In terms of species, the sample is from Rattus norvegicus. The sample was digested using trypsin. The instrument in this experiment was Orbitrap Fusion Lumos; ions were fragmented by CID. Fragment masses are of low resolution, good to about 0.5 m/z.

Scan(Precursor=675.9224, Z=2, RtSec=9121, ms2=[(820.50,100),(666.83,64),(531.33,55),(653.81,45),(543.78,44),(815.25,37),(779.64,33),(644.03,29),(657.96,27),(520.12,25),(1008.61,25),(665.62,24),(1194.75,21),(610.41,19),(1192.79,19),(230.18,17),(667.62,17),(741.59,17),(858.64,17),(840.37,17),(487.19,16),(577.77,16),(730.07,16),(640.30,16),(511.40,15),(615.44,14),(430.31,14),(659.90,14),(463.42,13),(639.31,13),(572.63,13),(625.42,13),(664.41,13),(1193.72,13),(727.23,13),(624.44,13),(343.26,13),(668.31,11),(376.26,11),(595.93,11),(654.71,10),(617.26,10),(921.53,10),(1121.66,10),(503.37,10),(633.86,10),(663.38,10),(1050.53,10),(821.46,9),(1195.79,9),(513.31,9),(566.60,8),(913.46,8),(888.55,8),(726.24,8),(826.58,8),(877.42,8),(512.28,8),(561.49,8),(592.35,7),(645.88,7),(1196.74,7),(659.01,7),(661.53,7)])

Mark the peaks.
343.26 [b1]; 376.26 [y1]; 430.31 [b2]; 463.42 [y2]; 503.37 [a3]; 513.31 [b3-18]; 531.33 [b3]; 592.35 [y3-18]; 610.41 [y3]; 666.83 [prec-18^2]; 741.59 [b5]; 820.50 [y5]; 821.46 [y5 13C]; 888.55 [b6]; 921.53 [y6]; 1008.61 [y7]

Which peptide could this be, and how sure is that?
[TMT6plex]-LSTPIFSK[TMT6plex] - secure, 99%

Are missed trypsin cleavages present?
None.